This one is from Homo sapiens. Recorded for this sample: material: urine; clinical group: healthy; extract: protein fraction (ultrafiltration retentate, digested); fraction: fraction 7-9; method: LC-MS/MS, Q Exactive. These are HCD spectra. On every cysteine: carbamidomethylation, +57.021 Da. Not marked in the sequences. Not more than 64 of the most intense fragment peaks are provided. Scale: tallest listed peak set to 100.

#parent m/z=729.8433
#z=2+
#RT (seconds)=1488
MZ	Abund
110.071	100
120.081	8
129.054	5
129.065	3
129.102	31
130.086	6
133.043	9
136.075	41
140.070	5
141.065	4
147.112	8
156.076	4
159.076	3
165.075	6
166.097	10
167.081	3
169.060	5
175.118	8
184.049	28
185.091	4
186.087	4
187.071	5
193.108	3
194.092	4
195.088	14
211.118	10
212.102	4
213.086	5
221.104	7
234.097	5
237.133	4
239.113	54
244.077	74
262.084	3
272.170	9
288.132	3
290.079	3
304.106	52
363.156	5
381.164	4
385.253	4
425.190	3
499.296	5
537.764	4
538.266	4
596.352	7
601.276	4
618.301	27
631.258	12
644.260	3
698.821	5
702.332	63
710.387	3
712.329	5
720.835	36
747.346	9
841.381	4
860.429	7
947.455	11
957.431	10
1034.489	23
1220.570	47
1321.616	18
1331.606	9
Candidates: {"HTWSSLEPVCSR": "99%"}
Precursor error: -0.1 ppm; Matched intensity: 43%; Cleavages seen: 8 of 11; Species: Homo sapiens; Precursor neutral mass: 1457.672 Da; Residues whose order the peaks leave open: P8-S11
Ion assignments:
110.071: H immonium
133.043: C(cam) immonium
175.118: y1
211.118: a2
221.104: b2-H2O
239.113: b2
288.132: int(TW)
425.190: b3
601.276: y5-NH3
618.301: y5
720.835: parent-H2O(2+)
747.346: y6
841.381: b7
860.429: y7
947.455: y8
1034.489: y9
1220.570: y10
1321.616: y11